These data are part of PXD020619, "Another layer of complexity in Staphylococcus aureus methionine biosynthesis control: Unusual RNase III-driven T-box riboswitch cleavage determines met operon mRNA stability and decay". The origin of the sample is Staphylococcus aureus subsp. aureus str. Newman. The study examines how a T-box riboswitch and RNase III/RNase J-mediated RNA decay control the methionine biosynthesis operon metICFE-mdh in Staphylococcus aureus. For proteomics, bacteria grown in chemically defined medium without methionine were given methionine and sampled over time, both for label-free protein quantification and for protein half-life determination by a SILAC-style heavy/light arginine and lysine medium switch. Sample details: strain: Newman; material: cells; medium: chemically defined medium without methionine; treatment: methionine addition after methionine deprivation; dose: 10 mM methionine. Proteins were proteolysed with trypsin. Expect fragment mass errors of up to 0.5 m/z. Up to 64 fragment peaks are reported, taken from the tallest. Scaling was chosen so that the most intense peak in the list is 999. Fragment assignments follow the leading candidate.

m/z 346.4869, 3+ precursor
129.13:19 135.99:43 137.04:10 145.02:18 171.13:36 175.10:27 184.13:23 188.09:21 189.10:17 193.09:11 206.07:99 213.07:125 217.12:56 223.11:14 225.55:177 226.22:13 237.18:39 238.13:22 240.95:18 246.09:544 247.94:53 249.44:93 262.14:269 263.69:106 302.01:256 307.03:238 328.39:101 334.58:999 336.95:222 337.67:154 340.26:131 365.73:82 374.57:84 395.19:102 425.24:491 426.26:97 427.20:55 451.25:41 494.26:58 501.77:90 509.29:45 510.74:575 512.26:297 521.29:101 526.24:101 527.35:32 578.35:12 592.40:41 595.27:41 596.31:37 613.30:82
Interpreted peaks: 135.99 Y immonium, 175.10 y1, 262.14 y2, 263.69 b4++, 307.03 b5++, 395.19 b3, 425.24 y3, 426.26 y3 iso1, 494.26 y4-H2O, 512.26 y4, 526.24 b4, 527.35 b4 iso1, 595.27 b5-H2O, 613.30 b5
What it could be:
#1 QHEMSYSR [confident]
Mods: none | Share of listed intensity explained: 31% | Bond coverage: 5 of 7 | Protein match: Large ribosomal subunit protein bL20 (rplT, A6QHL2) | Residues: 71-78 | Neutral mass: 1036.439 Da | Residues whose order the peaks leave open: Q1-E3